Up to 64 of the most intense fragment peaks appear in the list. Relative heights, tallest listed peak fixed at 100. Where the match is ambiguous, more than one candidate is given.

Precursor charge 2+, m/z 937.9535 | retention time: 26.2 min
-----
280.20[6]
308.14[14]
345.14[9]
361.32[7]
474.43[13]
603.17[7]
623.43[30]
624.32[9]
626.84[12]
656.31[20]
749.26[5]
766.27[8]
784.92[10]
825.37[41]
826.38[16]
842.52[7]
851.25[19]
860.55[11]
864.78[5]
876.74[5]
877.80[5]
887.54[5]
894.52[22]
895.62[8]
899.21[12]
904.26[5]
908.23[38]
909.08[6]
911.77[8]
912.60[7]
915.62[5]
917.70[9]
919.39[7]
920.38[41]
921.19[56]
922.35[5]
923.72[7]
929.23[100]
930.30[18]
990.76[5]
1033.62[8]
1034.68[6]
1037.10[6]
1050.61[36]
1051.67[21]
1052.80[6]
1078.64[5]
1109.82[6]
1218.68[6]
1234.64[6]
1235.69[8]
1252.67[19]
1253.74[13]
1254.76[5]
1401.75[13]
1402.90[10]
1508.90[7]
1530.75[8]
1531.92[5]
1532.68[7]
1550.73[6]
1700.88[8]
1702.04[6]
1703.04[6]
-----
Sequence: H[Carbamidomethyl]IAEDSDRKYEEVAR
Assignment confidence: toss-up, 40%
Not ruled out: [Carbamidomethyl]-HIAEDSDRKYEEVAR (long shot, 30%)
Precursor neutral mass: 1873.892 Da
Ions assigned for the first candidate: a2 = 280.20 | b2 = 308.14 | y3 = 345.14 | b3-H2O = 361.32 | y4 = 474.43 | y5 = 603.17 | b5 = 623.43 | b5 13C = 624.32 | y10++ = 626.84 | y6 = 766.27 | b7 = 825.37 | b7 13C = 826.38 | b14++ = 851.25 | y7 = 894.52 | y7 13C = 895.62 | prec-H2O++ = 929.23 | y8-NH3 = 1033.62 | y8-NH3 13C = 1034.68 | y8 = 1050.61 | y8 13C = 1051.67 | b9 = 1109.82 | y10-H2O = 1234.64 | y10-NH3 = 1235.69 | y10 = 1252.67 | y10 13C = 1253.74 | b11 = 1401.75 | b11 13C = 1402.90 | b12 = 1530.75 | b12 13C = 1531.92 | y13-NH3 = 1550.73 | b14 = 1700.88 | b14 13C = 1702.04

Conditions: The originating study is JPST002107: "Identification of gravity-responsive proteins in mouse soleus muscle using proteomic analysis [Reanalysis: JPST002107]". Source organism: Mus musculus. The sample: strain: C57BL/6J; material: soleus muscle; treatment: hypergravity. Proteins were subjected to digestion with trypsin. The data come from LTQ Orbitrap Elite. Low-resolution MS/MS; allow 0.5 m/z on fragment masses.